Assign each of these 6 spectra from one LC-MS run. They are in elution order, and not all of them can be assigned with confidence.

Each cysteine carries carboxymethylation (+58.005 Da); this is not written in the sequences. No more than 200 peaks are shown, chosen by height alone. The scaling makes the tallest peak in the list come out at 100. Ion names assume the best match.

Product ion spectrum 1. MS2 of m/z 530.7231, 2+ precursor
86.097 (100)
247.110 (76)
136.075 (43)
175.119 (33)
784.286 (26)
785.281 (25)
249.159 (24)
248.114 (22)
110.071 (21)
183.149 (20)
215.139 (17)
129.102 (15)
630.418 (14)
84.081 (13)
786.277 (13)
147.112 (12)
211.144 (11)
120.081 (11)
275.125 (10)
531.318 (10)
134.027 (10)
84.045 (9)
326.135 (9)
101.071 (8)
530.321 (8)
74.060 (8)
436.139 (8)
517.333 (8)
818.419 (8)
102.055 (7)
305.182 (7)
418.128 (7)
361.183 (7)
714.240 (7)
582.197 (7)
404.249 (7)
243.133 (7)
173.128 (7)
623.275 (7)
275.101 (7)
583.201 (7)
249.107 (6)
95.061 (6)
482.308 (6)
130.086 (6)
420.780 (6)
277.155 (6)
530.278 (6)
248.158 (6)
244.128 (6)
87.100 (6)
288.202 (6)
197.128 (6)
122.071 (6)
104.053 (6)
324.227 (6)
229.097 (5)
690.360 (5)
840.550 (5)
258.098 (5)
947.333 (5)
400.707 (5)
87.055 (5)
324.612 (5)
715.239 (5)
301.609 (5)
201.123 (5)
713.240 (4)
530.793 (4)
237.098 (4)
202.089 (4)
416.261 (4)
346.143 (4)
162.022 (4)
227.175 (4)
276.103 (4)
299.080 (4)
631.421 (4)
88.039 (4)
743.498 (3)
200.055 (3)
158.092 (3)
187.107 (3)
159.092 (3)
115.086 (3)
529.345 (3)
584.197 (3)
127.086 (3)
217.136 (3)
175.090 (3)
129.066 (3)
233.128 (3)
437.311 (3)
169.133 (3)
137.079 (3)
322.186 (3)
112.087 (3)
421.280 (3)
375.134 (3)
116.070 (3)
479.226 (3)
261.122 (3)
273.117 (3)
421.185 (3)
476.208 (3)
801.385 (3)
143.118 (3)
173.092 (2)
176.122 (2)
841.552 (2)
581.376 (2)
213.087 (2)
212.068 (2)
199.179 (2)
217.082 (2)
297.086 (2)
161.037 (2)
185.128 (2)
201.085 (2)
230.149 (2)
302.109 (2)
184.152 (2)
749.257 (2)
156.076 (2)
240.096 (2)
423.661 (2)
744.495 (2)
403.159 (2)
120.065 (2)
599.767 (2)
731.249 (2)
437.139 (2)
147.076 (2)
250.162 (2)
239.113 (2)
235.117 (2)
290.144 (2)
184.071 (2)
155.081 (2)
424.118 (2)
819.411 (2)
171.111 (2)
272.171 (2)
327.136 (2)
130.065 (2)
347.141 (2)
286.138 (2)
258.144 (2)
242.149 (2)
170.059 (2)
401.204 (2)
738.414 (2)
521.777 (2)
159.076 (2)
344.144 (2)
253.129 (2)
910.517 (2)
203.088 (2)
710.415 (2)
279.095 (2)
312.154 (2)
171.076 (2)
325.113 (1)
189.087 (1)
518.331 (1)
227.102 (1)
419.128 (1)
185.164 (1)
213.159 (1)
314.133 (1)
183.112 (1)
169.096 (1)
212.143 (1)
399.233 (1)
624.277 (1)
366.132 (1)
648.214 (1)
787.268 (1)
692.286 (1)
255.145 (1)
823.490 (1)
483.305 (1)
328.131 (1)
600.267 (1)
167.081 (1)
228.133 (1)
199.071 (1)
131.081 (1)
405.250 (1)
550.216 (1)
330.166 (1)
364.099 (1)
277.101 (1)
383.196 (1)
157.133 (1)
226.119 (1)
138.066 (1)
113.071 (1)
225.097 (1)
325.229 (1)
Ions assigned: 86.097: imm. L/I, 87.100: imm. L/I 13C, 88.039: imm. D, 112.087: imm. R-NH3, 120.081: imm. F, 136.075: imm. Y, 137.079: imm. Y 13C, 158.092: y1-NH3, 175.119: y1, 176.122: y1 13C, 249.159: a2, 250.162: a2 13C, 273.117: y2-NH3, 277.155: b2, 290.144: y2, 361.183: y3, 424.118: internal CFD, 476.208: y4, 623.275: y5, 624.277: y5 13C, 784.286: y6
Matches: {"IYCFDADR": "75%"}
Observed mass: 1059.432 Da

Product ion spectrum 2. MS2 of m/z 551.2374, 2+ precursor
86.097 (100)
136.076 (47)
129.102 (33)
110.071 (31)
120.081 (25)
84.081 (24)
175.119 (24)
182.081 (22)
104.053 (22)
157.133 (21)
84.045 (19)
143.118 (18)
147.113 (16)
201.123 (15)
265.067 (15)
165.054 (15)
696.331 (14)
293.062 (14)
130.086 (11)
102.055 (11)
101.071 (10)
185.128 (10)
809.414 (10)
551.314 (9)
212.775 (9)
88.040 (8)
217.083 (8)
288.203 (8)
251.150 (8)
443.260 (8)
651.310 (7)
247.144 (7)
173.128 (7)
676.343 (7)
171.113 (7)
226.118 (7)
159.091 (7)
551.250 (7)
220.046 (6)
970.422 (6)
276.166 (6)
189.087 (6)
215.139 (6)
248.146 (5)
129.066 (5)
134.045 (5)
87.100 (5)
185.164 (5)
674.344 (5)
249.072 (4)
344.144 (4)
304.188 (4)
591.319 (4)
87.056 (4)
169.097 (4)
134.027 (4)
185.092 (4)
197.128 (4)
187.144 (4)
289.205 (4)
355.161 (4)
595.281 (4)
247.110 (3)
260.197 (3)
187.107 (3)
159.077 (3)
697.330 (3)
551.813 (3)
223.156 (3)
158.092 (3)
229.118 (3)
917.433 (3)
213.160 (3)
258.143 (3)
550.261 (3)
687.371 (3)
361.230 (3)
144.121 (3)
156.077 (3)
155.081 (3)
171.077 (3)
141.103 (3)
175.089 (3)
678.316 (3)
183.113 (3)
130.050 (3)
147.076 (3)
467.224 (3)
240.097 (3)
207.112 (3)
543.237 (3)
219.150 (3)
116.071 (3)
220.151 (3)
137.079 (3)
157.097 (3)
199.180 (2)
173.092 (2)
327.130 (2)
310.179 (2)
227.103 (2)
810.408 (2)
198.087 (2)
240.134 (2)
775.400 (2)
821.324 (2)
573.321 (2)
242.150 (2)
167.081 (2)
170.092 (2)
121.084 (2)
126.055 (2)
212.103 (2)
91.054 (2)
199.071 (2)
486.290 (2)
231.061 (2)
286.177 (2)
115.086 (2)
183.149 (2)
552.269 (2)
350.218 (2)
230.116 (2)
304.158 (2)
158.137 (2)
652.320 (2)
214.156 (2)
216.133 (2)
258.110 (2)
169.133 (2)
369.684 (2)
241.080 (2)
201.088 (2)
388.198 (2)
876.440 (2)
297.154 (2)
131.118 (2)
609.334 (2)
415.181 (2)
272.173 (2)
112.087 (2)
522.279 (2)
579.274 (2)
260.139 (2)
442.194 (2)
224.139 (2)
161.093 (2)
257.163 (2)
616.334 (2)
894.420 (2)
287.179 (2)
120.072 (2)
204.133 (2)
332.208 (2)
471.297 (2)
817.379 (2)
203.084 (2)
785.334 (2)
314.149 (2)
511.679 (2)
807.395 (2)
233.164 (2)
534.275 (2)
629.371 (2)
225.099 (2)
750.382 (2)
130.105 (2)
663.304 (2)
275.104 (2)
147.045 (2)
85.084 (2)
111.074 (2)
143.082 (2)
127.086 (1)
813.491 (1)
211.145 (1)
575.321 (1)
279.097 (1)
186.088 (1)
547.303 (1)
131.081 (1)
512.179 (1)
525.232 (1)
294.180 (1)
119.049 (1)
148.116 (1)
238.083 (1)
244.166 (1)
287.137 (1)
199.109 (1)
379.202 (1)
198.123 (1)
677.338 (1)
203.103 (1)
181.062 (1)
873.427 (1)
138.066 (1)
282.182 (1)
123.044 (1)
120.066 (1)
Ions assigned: 84.045: imm. E-H2O, 86.097: imm. L/I, 87.100: imm. L/I 13C, 101.071: imm. Q, 102.055: imm. E, 104.053: imm. M, 112.087: imm. R-NH3, 136.076: imm. Y, 137.079: imm. Y 13C, 158.092: y1-NH3, 175.119: y1, 265.067: a2, 287.137: y2-NH3, 293.062: b2, 304.158: y2, 467.224: y3, 595.281: y4, 678.316: y5-H2O, 696.331: y5, 697.330: y5 13C, 809.414: y6, 970.422: y7
Matches: {"MCITQYER": "90%"}
Modified residues: only the fixed ones | Precursor error: -2.6 ppm | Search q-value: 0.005 | Observed mass: 1100.460 Da

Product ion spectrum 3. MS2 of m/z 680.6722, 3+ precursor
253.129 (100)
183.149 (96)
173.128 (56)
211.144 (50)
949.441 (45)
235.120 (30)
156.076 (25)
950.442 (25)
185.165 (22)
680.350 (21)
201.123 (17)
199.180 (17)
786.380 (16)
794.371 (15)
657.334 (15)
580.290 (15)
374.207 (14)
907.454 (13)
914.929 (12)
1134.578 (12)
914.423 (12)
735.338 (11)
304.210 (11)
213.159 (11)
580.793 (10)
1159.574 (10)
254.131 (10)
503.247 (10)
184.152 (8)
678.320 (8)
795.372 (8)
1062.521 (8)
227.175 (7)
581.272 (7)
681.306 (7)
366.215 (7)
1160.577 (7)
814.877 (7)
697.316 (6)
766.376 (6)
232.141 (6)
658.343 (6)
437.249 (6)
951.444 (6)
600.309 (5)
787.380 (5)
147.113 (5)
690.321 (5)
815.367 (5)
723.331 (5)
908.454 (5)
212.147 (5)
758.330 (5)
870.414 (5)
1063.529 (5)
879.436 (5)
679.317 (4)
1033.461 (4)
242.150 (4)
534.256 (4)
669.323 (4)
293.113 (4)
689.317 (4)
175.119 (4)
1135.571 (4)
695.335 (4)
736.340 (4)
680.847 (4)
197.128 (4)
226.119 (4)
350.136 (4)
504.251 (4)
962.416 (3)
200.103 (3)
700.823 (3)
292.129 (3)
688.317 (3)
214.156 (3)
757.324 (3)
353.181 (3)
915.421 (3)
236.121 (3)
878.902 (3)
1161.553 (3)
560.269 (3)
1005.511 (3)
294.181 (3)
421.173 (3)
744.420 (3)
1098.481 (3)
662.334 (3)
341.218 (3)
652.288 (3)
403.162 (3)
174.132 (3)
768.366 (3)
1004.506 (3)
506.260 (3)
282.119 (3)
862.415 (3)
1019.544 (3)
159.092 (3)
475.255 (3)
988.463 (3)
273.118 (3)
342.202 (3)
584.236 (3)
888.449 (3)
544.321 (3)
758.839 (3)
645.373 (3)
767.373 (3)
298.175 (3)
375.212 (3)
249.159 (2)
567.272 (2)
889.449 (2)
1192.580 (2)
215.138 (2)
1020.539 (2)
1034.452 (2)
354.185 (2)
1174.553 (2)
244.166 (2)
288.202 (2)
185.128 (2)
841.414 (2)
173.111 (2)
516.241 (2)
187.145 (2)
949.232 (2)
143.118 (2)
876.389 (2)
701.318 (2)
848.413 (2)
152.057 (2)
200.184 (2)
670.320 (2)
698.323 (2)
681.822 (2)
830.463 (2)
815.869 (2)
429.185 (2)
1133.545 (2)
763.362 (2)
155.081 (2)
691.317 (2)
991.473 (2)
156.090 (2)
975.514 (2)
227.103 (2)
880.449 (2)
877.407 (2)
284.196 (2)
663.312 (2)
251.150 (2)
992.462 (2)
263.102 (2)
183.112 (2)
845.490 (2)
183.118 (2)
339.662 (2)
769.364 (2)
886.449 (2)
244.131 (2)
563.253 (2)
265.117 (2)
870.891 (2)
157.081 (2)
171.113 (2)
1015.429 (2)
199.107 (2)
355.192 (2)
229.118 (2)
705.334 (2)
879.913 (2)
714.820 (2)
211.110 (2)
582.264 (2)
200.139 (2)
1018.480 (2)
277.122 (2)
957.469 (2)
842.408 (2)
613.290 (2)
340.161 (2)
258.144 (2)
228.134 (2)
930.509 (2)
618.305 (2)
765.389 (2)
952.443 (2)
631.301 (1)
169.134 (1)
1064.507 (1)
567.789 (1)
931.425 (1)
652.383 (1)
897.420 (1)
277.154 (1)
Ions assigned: 175.119: y1, 185.165: a2, 213.159: b2, 232.141: y2, 284.196: b3, 339.662: y6++, 340.161: y6++ 13C, 563.253: y5-H2O, 581.272: y5, 678.320: y6, 700.823: y14++, 735.338: y7, 736.340: y7 13C, 758.330: y15++, 814.877: y16++, 848.413: y8, 878.902: y17++, 914.423: y18++, 914.929: y18++ 13C, 949.441: b9, 950.442: b9 13C, 951.444: b9 13C2, 952.443: b9 13C3, 992.462: y10, 1174.553: b12-H2O, 1192.580: b12
Matches: {"LVAQLDTEGVGSLGPGYEGR and a sodium ion in place of a proton (+21.982 Da), position not fixed by the fragments": "40%"}
Observed mass: 2038.995 Da

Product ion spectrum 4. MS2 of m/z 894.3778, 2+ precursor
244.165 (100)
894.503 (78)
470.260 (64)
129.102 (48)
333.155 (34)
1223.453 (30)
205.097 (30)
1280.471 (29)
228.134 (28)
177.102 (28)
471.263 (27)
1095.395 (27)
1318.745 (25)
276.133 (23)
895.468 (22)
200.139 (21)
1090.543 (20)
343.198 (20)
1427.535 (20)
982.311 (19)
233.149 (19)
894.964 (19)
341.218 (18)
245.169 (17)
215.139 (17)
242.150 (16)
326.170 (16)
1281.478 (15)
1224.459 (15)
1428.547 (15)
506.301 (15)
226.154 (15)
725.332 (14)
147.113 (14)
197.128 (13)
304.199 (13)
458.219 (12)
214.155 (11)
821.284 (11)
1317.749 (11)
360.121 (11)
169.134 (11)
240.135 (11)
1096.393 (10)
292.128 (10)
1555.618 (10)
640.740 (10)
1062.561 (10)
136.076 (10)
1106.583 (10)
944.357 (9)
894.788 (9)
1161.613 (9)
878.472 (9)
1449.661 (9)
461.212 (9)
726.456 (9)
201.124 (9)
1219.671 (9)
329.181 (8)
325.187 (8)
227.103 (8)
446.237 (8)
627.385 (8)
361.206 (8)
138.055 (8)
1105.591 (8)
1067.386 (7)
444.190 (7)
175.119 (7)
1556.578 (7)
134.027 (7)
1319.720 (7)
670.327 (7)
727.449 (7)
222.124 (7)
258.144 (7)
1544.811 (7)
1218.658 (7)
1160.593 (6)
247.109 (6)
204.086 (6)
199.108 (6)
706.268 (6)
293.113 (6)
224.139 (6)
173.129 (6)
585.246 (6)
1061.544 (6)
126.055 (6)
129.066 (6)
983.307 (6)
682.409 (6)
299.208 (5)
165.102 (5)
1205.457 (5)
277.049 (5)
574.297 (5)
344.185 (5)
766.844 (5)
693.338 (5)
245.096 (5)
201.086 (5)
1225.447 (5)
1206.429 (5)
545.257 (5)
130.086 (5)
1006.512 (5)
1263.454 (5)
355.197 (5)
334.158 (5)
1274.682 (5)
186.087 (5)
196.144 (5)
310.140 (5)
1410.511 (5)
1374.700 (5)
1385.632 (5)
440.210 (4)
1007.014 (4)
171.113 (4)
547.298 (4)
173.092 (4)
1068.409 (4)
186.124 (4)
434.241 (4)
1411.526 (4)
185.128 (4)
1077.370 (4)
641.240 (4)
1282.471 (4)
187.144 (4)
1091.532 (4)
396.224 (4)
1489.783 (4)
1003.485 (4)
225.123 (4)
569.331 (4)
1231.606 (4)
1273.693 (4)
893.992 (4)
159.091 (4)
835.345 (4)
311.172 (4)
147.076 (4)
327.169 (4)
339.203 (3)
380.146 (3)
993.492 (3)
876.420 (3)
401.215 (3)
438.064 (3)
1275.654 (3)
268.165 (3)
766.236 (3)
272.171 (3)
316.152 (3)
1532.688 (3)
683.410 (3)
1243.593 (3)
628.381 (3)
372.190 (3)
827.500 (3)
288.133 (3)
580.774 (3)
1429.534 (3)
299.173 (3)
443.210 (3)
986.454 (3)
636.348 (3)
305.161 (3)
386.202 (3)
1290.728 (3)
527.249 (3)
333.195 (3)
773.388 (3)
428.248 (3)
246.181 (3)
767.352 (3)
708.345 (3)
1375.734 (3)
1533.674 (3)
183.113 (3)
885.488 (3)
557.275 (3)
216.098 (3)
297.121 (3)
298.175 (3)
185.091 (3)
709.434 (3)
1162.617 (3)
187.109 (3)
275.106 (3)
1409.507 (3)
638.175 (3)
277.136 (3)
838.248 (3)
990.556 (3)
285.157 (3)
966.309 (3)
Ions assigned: 215.139: y2-H2O, 233.149: y2, 240.135: b2-H2O, 258.144: b2, 299.173: internal LQG, 311.172: b3-H2O, 329.181: b3, 333.155: internal QGF, 334.158: internal QGF 13C, 343.198: y3-H2O, 344.185: y3-NH3, 361.206: y3, 438.064: internal CDC, 440.210: b4-H2O, 446.237: internal LQGF, 458.219: b4, 461.212: internal QGFQ, 527.249: b5-H2O, 545.257: b5, 640.740: b11++, 641.240: b11++ 13C, 706.268: b6, 982.311: b8, 983.307: b8 13C, 1095.395: b9, 1096.393: b9 13C, 1205.457: b10-H2O, 1206.429: b10-NH3, 1223.453: b10, 1224.459: b10 13C, 1263.454: b11-NH3, 1280.471: b11, 1281.478: b11 13C, 1282.471: b11 13C2, 1410.511: b12-NH3, 1411.526: b12-NH3 13C, 1427.535: b12, 1428.547: b12 13C, 1555.618: b13
Matches: {"KEAESCDCLQGFQLT": "99%"}
Modified residues: only the fixed ones | Precursor error: +1.2 ppm | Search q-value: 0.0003 | Observed mass: 1786.741 Da

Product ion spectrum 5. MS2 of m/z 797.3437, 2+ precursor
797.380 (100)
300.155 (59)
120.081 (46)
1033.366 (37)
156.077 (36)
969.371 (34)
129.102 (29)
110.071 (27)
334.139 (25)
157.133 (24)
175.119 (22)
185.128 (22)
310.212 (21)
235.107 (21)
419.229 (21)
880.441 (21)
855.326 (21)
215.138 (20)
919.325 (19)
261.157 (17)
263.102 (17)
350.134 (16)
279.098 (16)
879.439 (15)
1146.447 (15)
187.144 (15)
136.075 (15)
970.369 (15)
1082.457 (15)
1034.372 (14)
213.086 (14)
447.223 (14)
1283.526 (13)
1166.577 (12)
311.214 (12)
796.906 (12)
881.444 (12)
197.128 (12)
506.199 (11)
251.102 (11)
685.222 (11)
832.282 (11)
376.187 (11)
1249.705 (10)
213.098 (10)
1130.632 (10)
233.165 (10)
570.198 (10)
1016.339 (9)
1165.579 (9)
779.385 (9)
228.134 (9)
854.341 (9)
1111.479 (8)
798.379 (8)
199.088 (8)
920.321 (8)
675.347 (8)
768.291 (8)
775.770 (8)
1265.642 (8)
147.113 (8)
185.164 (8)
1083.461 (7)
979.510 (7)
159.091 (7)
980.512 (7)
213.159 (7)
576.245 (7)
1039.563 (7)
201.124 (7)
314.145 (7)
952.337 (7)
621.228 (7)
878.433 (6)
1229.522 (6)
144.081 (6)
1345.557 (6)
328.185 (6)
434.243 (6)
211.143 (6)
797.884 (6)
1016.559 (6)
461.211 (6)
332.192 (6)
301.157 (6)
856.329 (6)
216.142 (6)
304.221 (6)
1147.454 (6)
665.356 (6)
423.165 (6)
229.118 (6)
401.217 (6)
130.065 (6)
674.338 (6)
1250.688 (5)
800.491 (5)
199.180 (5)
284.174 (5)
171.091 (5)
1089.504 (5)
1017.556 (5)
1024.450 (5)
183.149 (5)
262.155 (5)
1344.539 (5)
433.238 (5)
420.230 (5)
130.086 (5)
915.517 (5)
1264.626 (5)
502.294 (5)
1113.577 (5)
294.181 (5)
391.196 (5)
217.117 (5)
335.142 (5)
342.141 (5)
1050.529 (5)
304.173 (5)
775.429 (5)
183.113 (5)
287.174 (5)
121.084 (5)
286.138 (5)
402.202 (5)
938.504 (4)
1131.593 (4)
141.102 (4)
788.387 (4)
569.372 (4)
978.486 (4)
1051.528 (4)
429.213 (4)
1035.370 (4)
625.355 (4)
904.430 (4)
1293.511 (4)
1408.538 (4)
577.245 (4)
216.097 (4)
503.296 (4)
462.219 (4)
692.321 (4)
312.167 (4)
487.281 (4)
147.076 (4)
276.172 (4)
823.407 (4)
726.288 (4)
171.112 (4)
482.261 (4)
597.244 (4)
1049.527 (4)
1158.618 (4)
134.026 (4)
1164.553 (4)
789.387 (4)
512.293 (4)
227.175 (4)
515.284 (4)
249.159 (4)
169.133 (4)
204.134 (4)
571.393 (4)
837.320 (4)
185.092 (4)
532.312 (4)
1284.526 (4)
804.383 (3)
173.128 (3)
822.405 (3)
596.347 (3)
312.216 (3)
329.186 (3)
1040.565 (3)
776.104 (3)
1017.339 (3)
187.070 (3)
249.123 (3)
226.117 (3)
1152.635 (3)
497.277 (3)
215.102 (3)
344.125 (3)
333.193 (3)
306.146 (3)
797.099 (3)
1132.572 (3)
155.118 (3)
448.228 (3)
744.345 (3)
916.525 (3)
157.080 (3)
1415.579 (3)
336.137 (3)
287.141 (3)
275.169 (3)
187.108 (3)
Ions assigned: 120.081: imm. F, 121.084: imm. F 13C, 157.133: a2, 175.119: y1, 185.128: b2, 300.155: b3, 301.157: b3 13C, 334.139: internal ADF, 335.142: internal ADF 13C, 336.137: y2, 350.134: internal SFD, 376.187: internal DFL, 419.229: a4, 420.230: a4 13C, 423.165: y3, 429.213: b4-H2O, 447.223: b4, 448.228: b4 13C, 506.199: y4-CH4SO, 570.198: y4, 621.228: y5-CH4SO, 674.338: b6, 675.347: b6 13C, 685.222: y5, 744.345: b7-NH3, 768.291: y6-CH4SO, 832.282: y6, 855.326: y7-CH4SO, 856.329: y7-CH4SO 13C, 919.325: y7, 920.321: y7 13C, 969.371: y8-CH4SO, 970.369: y8-CH4SO 13C, 1016.339: y8-NH3, 1017.339: y8-NH3 13C, 1033.366: y8, 1034.372: y8 13C, 1035.370: y8 13C2, 1082.457: y9-CH4SO, 1083.461: y9-CH4SO 13C, 1146.447: y9, 1147.454: y9 13C, 1229.522: y10-CH4SO, 1293.511: y10, 1344.539: y11-CH4SO, 1408.538: y11, 1415.579: y12-CH4SO
Matches: {"IADFLNSFDM[+15.9949]SCR selected as M+1": "99%"}
Modified residues: oxidation on M10 | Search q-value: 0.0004 | Protein match: Protein BRICK1 (BRK1, F7DVE2) | Observed mass: 1592.673 Da (M+1 peak)

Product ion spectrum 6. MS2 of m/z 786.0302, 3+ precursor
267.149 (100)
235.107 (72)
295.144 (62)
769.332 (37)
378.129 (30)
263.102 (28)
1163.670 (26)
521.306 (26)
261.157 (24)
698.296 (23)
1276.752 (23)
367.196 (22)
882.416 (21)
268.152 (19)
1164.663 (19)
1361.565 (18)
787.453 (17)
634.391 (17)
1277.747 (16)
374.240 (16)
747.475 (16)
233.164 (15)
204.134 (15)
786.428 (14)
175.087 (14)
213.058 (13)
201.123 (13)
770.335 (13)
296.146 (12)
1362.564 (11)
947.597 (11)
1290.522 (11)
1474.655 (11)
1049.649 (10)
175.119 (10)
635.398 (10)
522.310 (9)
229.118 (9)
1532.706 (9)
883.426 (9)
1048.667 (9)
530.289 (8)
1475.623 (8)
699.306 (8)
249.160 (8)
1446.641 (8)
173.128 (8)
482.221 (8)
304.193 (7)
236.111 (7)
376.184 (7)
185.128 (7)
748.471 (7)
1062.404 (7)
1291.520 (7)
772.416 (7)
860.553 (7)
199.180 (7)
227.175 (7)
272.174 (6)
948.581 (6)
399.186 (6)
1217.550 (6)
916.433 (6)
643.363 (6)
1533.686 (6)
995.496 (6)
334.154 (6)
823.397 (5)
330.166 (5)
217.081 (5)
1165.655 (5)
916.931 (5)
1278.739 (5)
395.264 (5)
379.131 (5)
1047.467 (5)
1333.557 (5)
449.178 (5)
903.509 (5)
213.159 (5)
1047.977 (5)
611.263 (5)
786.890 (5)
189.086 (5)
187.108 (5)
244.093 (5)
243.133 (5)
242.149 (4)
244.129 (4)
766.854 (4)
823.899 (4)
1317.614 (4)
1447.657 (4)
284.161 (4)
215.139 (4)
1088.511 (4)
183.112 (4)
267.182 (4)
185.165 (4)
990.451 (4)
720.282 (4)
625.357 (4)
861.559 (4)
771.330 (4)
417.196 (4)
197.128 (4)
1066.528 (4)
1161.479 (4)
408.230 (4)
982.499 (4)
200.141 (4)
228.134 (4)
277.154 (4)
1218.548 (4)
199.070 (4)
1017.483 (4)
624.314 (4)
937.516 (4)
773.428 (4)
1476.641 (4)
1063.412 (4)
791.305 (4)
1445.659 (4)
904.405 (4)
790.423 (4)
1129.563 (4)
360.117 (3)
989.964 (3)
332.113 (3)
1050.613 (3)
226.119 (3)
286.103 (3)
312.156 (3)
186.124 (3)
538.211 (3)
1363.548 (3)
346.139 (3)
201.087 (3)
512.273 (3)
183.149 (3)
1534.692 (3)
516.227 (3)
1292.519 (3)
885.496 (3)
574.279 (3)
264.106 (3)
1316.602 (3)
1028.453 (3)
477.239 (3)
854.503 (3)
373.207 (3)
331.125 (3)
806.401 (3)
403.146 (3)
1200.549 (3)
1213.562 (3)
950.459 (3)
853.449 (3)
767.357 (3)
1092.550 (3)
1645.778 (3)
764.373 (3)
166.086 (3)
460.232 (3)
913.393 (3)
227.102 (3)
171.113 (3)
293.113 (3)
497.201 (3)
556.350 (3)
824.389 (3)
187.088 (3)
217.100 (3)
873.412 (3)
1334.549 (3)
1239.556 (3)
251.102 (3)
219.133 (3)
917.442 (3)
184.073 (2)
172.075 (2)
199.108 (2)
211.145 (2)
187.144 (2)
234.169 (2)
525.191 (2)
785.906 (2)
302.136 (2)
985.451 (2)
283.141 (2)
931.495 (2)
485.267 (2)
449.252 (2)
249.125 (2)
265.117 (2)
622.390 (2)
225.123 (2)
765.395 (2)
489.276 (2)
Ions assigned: 186.124: y2-H2O, 187.108: y2-NH3, 204.134: y2, 235.107: a2, 236.111: a2 13C, 263.102: b2, 264.106: b2 13C, 360.117: b3-H2O, 367.196: y3, 378.129: b3, 379.131: b3 13C, 403.146: internal ASED, 449.178: internal DFW, 482.221: y4, 497.201: a4, 525.191: b4, 611.263: y5, 698.296: y6, 699.306: y6 13C, 766.854: y14++, 767.357: y14++ 13C, 769.332: y7, 770.335: y7 13C, 823.397: y15++, 823.899: y15++ 13C, 882.416: y8, 883.426: y8 13C, 916.433: y16++, 916.931: y16++ 13C, 989.964: y17++, 995.496: y9, 1047.467: y18++, 1047.977: y18++ 13C, 1062.404: b8, 1063.412: b8 13C, 1066.528: y10, 1161.479: b9, 1290.522: b10, 1291.520: b10 13C, 1292.519: b10 13C2, 1333.557: a11, 1334.549: a11 13C, 1361.565: b11, 1362.564: b11 13C, 1445.659: y13, 1446.641: a12, 1474.655: b12, 1532.706: y14, 1645.778: y15
Matches: {"DFDFWLSEVEALLASEDYGK plus a sodium ion in place of a proton (+21.982 Da), site not determined": "90%"}
Observed mass: 2355.069 Da

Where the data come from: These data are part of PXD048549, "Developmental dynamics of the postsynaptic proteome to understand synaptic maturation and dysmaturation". Organisms in this study: Callithrix jacchus and Mus musculus. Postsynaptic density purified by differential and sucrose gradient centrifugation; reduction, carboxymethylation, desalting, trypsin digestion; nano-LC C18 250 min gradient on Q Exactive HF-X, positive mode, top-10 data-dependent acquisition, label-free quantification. Protein digestion was performed with trypsin. Instrument: Q Exactive HF-X (fragmentation by HCD).